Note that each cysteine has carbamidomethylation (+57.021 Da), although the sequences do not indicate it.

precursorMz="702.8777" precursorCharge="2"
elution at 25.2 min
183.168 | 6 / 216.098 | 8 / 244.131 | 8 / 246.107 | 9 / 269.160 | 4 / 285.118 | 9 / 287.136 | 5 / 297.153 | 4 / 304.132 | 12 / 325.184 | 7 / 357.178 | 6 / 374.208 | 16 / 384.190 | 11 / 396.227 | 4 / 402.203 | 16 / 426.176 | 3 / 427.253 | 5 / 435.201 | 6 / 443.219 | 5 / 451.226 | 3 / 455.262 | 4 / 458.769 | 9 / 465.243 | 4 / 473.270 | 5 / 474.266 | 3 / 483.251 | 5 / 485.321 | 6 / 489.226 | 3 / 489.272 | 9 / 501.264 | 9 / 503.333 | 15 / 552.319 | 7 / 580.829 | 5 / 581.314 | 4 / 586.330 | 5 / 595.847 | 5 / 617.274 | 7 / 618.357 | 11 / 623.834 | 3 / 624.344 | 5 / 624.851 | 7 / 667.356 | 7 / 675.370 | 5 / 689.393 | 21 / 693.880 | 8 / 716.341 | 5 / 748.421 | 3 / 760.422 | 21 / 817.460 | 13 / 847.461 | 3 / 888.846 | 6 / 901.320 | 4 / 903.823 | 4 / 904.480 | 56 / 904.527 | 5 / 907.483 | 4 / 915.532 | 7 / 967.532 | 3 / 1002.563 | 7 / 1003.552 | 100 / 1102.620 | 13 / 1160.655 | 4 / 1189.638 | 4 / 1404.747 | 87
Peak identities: 216.10 (int ASG); 244.13 (int SGV); 246.11 (b3); 285.12 (b4-H2O); 287.14 (int GSAA); 384.19 (b5-H2O); 402.20 (b5); 473.27 (a6); 483.25 (b6-H2O); 485.32 (y4-H2O); 501.26 (b6); 503.33 (y4); 618.36 (y5); 623.83 (y13++); 689.39 (y6); 693.88 (prec-H2O++); 760.42 (y7); 847.46 (y8); 904.48 (y9); 1003.55 (y10); 1102.62 (y11); 1404.75 (prec)
Peptide: SASGVVGSAADSLKR
Confidence: 99%
Modified residues: none
Elemental formula: C57H101N19O22
Matched intensity: 64%
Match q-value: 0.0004
Precursor neutral mass: 1403.741 Da
Termini: one end was not made by the enzyme
Order not fixed by the main ion series: S1-A2, S12-R15

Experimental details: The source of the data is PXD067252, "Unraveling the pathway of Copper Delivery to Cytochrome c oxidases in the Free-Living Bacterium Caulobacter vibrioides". Species: Caulobacter vibrioides NA1000. Sample details: strain: NA1000; material: whole cells. Proteolytic enzyme: trypsin. The mass spectrometer used for acquisition was timsTOF Pro.